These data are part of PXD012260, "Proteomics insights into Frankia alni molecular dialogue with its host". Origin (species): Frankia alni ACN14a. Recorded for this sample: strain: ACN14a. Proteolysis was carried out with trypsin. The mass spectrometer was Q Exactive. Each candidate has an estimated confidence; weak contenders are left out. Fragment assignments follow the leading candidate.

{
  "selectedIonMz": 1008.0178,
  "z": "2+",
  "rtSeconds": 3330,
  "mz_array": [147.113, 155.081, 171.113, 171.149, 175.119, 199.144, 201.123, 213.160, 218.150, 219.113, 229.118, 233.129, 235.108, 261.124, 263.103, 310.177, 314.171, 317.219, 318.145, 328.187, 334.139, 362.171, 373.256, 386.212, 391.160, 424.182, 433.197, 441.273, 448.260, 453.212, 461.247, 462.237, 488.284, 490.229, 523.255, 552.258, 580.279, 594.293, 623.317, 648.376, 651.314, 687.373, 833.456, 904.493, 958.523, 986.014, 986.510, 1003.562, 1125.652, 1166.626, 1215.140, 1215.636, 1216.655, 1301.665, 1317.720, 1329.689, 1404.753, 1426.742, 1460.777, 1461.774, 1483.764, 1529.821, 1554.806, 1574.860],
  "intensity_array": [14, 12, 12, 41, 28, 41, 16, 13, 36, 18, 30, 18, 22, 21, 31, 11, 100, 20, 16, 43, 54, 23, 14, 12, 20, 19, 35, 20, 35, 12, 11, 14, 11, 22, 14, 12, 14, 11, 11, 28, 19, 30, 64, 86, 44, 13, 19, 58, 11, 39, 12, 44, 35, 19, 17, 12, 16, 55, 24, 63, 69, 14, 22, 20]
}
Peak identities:
147.113  y1+
155.081  internal GP
171.113  internal VA
171.149  a2+
199.144  b2+
201.123  y2-NH3+
218.150  y2+
219.113  internal FA
233.129  internal PY-CO
235.108  internal DF-CO
261.124  internal PY
263.103  internal DF
314.171  b3+
317.219  y3+
318.145  internal GPY
334.139  internal DFA
362.171  internal VDF
391.160  internal DFAG
448.260  y4+
523.255  internal PYYV
594.293  internal PYYVA
648.376  y6+
651.314  internal PYYVAG
833.456  y8+
904.493  y9+
1003.562  y10+
1166.626  y11+
1329.689  y12+
1426.742  y13+
1483.764  y14+
1554.806  y15+
First choice: VVDFAGPYYVAGQSIMVAK
Est. probability: 99%
Modified residues: none
Precursor mass error: -1.2 ppm
Cleavages seen: 15 of 18
Protein match: Glutamate binding protein of ABC transporter system (FRAAL5714, Q0RDX0)
Species: Frankia alni
Order not shown by the fragments: G12-Q13, S14-I15